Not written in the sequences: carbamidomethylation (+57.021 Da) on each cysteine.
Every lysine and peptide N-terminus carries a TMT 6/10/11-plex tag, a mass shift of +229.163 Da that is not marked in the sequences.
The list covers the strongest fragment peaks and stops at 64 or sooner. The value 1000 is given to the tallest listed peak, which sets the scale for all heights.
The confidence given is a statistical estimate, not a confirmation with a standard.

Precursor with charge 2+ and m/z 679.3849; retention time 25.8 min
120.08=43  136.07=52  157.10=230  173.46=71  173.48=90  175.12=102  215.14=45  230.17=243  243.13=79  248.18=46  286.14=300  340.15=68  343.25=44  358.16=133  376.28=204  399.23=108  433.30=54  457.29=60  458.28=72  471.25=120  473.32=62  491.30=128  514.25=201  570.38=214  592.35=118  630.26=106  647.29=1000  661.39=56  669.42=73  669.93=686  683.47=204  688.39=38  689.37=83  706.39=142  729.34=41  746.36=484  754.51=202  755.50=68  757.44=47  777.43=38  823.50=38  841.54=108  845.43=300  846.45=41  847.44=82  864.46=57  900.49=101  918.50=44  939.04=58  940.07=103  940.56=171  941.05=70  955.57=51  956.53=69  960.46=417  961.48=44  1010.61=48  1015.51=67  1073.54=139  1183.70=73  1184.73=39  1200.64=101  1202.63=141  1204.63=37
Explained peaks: y1 175.12, y8 900.49, y9 1015.51, b1 343.25, b2 458.28, b5 757.44, b7 956.53, tag ion 230.17
Top candidate: LDAVEQALNR (90%)
Modified residues: only the fixed ones | Precursor mass error: -0.9 ppm | Intensity explained: 9% | Bond coverage: 5 of 9 | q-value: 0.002 | Measured neutral mass: 1356.755 Da | Order not shown by the fragments: A3-E5, Q6-A7, L8-N9
Likely interfering peptide: INILASNTDSANTDK, charge 3, m/z 679.04; its peaks: y1 376.28, b2 457.29, y2 491.30, b3 570.38, y3 592.35, b4 683.47, y4 706.39, b5 754.51, y6 864.46, b7 955.57

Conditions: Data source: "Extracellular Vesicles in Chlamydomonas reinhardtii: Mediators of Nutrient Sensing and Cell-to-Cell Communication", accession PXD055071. Organism(s): Chlamydomonas reinhardtii. Sample conditions: material: extracellular vesicles from culture medium. The digest was prepared with trypsin. Mass spectrometer: Orbitrap Fusion. Fragmentation method: HCD.